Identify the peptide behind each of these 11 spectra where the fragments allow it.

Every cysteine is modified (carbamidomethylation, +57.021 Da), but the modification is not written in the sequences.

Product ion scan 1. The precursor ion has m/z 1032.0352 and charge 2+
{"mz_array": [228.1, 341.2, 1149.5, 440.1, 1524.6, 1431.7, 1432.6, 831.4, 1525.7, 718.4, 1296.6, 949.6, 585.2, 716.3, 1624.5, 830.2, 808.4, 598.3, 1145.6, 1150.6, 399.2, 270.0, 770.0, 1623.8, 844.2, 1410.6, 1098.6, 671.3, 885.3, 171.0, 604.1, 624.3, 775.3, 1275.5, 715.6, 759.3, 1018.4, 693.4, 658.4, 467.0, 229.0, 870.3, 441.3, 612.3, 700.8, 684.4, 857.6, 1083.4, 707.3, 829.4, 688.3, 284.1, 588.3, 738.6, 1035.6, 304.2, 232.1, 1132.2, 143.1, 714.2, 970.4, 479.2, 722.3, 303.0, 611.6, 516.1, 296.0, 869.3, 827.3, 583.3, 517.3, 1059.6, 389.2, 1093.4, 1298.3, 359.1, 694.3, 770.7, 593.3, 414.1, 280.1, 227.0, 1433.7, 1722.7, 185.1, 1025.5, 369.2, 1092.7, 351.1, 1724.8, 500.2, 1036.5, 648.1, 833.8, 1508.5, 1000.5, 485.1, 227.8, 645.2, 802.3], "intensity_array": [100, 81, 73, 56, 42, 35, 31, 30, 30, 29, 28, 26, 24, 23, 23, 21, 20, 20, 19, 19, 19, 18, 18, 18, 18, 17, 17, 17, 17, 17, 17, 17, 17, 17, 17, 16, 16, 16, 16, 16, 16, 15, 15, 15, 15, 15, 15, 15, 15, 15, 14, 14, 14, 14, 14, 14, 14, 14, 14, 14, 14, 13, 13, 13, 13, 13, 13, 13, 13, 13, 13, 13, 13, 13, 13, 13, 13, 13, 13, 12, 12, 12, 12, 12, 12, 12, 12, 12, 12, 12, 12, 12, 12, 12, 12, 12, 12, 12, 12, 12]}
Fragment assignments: nothing assigned
ID: none found
Precursor neutral mass: 2062.056 Da

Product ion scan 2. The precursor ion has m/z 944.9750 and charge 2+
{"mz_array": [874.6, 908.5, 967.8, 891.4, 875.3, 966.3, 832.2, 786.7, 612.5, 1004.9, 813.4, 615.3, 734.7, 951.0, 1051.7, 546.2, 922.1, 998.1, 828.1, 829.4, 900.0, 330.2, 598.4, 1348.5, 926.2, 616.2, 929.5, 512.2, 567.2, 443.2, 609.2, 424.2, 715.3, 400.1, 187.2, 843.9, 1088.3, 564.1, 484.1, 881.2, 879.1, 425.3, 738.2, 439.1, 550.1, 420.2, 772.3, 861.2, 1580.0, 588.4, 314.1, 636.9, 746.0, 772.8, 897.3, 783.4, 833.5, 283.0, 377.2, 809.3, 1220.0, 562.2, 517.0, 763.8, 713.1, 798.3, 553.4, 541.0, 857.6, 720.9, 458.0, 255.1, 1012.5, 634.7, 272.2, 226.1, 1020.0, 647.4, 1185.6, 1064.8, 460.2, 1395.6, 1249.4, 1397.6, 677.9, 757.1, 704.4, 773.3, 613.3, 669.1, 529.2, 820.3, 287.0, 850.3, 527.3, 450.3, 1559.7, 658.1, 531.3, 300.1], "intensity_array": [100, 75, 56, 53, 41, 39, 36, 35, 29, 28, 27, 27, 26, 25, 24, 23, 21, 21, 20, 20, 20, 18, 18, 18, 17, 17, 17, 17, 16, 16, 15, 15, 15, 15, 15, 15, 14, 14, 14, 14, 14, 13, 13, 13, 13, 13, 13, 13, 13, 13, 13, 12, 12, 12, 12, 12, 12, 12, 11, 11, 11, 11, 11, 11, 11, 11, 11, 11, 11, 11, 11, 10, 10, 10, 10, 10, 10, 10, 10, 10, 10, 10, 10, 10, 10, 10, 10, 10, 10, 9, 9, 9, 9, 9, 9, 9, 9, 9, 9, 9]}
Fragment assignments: nothing assigned
ID: no peptide assigned
Precursor neutral mass: 1887.935 Da

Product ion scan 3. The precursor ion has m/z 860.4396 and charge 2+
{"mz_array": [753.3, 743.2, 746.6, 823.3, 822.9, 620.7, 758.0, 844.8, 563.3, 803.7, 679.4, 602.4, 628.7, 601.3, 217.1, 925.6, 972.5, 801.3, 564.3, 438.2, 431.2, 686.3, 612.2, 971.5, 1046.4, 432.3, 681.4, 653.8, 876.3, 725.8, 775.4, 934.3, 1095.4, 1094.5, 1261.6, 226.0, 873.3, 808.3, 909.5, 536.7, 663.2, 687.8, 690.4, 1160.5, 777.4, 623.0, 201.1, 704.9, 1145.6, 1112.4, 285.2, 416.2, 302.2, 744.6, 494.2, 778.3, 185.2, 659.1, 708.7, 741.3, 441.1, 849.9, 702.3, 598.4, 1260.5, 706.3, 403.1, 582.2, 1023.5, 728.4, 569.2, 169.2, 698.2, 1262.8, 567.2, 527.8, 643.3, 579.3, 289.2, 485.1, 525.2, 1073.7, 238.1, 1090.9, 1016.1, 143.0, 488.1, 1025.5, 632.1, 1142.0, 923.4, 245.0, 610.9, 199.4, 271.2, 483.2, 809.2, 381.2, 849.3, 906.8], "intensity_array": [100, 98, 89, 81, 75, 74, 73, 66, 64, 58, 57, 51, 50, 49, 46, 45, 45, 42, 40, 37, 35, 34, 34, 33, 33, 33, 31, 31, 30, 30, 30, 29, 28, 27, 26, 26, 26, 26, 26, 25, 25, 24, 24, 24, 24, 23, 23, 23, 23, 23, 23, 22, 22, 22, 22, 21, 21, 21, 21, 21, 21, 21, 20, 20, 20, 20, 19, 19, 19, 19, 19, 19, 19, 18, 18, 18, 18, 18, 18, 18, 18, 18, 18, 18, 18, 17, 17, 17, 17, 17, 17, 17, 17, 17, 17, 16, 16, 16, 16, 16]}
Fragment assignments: nothing assigned
ID: no confident match
Precursor neutral mass: 1718.865 Da

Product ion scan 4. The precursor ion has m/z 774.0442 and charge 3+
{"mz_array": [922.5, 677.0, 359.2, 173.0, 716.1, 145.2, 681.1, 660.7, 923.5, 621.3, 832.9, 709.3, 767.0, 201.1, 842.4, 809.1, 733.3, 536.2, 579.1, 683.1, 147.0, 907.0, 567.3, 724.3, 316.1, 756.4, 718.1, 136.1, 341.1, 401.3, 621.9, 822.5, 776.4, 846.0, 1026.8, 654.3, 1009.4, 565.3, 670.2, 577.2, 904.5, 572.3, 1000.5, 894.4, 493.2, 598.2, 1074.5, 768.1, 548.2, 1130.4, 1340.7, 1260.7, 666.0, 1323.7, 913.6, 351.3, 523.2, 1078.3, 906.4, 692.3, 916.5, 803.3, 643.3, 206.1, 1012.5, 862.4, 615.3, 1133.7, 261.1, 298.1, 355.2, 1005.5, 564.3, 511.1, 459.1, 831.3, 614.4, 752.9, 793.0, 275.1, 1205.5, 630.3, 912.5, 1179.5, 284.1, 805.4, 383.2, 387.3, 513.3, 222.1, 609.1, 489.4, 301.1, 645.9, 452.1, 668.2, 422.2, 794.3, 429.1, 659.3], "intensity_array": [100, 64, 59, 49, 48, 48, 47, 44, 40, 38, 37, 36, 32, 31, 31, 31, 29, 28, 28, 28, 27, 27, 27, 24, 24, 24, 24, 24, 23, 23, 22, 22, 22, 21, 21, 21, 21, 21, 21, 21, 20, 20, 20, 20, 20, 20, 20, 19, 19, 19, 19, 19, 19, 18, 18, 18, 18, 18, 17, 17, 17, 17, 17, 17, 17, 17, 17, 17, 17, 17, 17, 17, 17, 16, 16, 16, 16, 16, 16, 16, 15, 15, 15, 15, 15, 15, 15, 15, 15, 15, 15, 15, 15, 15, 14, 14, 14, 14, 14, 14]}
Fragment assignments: nothing assigned
ID: unknown
Precursor neutral mass: 2319.111 Da

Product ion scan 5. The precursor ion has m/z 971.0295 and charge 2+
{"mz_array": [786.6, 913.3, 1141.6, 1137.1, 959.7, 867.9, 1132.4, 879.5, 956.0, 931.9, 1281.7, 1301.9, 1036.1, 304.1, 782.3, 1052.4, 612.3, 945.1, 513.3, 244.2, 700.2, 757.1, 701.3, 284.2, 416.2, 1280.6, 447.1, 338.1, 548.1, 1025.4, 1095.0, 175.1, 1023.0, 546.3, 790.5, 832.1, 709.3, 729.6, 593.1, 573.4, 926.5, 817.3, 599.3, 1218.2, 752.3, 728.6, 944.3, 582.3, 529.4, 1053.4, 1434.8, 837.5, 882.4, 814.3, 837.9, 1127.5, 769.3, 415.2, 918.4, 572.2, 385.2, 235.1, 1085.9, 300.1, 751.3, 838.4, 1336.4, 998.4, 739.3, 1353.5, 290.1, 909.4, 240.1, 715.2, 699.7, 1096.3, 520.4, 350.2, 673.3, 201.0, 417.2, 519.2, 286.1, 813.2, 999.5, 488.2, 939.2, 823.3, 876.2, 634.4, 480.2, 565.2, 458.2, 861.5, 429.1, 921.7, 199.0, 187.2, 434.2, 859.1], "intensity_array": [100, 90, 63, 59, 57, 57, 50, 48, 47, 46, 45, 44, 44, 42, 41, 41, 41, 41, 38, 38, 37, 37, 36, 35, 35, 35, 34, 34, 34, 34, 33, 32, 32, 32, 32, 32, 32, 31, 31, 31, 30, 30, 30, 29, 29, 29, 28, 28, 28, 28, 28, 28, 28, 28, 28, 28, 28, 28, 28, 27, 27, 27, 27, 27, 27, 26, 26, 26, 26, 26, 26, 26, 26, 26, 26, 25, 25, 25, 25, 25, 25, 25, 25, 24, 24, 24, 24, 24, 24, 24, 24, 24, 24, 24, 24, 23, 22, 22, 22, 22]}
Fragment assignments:
300.1 y3-NH3
416.2 y4
546.3 b5
709.3 b6
790.5 y7
837.5 b7
1052.4 b9
1053.4 b9 13C
ID: (+42.01)-MTSSPYKSKVLNFVVAK
Estimated confidence: unlikely
Lower-ranked matches: GSGFHLNFNYFKLLKR [unlikely]
Another sequence also explains some of the peaks.
Precursor neutral mass: 1940.044 Da

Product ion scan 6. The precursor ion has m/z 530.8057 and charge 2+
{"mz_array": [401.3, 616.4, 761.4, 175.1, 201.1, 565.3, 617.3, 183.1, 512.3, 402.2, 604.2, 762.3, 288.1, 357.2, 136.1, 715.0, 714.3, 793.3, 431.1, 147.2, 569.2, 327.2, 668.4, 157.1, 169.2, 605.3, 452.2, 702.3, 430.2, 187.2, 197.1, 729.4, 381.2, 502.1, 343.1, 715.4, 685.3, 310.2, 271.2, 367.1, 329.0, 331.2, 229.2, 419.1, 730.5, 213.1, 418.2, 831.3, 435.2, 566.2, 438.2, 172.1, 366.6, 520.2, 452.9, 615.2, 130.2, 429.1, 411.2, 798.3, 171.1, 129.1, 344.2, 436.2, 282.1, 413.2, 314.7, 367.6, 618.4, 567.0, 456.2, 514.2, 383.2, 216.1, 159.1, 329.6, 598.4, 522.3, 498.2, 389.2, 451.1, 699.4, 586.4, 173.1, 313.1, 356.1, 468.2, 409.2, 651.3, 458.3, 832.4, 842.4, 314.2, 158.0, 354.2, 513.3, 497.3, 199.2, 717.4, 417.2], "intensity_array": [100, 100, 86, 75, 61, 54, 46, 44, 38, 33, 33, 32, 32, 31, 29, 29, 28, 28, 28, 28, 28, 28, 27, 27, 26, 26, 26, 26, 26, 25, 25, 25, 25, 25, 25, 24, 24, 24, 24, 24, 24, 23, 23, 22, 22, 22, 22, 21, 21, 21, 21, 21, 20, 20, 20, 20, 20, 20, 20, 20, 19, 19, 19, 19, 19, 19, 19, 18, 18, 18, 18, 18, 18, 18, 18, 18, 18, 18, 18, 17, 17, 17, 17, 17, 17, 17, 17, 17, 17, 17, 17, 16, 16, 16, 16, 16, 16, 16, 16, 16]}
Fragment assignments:
136.1 immonium Y
175.1 y1
183.1 b2-H2O
201.1 b2
331.2 y2
430.2 b4
ID: SIKTHYRR
Estimated confidence: possible
Lower-ranked matches: TVETIDLLR selected as M+1 [unlikely]
Another sequence also explains some of the peaks.
Precursor neutral mass: 1059.597 Da

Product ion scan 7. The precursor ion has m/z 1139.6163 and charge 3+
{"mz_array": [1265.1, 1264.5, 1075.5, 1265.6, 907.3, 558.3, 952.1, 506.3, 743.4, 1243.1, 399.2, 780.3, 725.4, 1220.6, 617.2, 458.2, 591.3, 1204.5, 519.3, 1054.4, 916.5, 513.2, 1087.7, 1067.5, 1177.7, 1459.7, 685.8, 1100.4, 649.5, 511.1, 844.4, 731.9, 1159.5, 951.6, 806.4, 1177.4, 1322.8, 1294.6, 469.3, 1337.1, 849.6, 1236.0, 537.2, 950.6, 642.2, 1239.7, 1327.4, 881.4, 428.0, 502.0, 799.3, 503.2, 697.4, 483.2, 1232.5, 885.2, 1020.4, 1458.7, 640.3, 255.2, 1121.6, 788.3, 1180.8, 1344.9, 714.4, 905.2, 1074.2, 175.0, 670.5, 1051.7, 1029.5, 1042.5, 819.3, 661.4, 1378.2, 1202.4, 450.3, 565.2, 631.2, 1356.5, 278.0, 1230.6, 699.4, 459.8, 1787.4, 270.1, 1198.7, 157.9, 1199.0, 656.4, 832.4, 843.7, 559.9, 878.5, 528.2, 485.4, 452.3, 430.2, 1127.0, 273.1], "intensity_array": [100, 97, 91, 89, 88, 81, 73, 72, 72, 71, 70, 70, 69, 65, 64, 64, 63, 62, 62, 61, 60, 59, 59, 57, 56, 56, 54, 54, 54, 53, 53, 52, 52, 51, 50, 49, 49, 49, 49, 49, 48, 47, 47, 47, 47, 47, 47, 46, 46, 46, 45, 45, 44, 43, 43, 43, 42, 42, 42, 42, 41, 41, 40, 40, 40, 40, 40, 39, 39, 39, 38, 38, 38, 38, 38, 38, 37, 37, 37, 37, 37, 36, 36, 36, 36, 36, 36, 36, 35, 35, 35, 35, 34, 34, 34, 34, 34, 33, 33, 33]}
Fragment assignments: nothing assigned
ID: not identified
Precursor neutral mass: 3415.827 Da

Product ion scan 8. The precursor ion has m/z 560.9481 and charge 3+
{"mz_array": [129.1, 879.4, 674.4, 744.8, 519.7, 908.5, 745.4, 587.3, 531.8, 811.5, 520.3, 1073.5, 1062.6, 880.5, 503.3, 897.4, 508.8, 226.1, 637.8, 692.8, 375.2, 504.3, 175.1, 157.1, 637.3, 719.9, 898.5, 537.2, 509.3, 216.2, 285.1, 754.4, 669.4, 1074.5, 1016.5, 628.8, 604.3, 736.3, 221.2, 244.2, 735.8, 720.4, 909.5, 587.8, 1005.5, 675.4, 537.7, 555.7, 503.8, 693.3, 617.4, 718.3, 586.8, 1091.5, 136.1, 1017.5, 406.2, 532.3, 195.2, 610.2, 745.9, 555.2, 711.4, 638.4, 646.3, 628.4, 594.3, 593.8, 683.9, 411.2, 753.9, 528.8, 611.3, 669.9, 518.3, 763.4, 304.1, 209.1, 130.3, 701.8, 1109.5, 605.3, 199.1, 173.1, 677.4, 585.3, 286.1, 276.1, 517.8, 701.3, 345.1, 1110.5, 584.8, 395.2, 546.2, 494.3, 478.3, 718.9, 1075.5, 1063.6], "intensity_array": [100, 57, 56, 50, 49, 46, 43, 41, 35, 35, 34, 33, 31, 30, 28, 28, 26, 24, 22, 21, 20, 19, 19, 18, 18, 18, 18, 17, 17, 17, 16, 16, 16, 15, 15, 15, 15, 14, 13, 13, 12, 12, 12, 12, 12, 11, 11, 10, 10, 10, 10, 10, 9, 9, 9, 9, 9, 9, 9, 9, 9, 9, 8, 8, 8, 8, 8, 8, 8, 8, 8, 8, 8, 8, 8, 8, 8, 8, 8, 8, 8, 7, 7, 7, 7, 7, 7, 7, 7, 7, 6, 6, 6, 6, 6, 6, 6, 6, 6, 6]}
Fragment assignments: nothing assigned
ID: no confident match
Precursor neutral mass: 1679.822 Da

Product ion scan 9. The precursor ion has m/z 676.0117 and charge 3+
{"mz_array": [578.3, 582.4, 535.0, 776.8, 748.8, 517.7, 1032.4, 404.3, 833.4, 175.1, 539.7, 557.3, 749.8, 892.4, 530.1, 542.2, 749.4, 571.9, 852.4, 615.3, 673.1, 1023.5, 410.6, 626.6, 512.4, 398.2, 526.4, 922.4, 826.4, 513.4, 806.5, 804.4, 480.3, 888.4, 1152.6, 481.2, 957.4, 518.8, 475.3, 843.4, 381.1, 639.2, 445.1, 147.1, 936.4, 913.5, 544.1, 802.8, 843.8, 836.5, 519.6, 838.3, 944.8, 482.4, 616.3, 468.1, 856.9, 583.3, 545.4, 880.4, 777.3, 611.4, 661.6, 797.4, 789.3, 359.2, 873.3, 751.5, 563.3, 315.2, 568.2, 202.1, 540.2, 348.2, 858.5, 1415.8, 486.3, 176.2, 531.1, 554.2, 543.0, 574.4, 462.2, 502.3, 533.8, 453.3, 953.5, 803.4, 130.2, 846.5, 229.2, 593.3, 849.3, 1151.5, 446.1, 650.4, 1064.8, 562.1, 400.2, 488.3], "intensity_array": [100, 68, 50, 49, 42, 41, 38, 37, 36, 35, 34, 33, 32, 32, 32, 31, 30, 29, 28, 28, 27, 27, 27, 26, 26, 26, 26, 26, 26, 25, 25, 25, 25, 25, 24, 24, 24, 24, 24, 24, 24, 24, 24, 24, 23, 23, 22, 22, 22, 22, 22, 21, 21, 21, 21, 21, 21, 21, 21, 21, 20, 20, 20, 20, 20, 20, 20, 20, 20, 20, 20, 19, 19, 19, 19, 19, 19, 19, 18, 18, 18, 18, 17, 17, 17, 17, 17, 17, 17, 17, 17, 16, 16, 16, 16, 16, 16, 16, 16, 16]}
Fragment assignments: nothing assigned
ID: not identified
Precursor neutral mass: 2025.013 Da

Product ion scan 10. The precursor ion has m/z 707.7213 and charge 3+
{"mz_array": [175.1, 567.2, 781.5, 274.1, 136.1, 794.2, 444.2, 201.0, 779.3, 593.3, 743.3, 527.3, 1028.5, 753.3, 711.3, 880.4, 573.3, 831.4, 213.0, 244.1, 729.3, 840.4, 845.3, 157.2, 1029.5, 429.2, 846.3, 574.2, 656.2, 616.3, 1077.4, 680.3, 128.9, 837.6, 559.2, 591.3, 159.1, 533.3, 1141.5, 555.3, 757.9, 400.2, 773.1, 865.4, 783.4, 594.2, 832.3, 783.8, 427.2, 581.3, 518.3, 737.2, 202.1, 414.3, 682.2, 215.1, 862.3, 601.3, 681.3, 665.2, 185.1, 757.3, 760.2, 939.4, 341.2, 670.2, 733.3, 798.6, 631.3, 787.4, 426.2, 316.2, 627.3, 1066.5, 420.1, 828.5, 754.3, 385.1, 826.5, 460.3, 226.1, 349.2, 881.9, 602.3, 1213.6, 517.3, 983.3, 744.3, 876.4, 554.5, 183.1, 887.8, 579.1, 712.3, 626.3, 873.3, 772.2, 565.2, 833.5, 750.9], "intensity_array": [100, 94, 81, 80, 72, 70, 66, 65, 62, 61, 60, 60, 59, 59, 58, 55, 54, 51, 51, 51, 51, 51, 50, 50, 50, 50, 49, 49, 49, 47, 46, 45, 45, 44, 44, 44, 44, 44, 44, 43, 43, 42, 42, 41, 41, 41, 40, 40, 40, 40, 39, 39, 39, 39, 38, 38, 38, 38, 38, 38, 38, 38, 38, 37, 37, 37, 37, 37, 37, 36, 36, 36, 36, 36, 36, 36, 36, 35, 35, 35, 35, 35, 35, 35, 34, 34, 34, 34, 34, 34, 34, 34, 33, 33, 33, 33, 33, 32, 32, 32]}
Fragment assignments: nothing assigned
ID: unassigned
Precursor neutral mass: 2120.142 Da

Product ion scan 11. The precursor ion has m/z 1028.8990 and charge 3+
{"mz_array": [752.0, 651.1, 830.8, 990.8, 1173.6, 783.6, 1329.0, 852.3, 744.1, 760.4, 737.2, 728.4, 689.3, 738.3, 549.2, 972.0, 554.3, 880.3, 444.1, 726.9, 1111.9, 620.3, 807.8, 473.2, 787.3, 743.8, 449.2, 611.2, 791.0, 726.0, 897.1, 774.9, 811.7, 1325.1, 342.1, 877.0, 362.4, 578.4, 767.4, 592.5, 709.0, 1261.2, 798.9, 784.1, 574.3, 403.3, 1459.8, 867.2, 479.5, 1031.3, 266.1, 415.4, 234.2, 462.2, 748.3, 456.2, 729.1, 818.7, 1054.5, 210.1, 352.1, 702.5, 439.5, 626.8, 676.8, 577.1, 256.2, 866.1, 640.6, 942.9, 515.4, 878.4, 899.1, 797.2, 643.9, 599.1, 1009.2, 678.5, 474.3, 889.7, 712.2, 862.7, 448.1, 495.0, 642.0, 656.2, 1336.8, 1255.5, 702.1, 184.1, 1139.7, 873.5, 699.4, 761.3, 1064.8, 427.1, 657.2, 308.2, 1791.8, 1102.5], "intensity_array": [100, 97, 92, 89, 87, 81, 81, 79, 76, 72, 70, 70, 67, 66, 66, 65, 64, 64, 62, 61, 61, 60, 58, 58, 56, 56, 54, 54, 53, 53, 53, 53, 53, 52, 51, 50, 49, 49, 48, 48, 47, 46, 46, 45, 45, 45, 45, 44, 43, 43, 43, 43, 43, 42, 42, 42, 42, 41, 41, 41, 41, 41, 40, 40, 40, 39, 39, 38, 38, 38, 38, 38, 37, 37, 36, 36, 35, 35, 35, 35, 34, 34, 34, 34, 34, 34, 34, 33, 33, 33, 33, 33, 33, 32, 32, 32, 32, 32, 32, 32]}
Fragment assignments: nothing assigned
ID: no peptide assigned
Precursor neutral mass: 3083.675 Da

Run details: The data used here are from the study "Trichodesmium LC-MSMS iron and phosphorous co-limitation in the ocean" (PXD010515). Organism of origin: Trichodesmium erythraeum IMS101. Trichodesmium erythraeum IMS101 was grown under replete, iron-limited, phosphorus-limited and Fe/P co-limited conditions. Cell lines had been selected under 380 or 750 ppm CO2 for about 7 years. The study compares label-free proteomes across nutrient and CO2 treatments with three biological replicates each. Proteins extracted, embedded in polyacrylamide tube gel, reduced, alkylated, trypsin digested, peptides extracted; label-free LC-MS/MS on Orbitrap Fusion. Proteolysis was carried out with trypsin. Which instrument? Orbitrap Fusion. Fragment masses are of low resolution, good to about 0.5 m/z.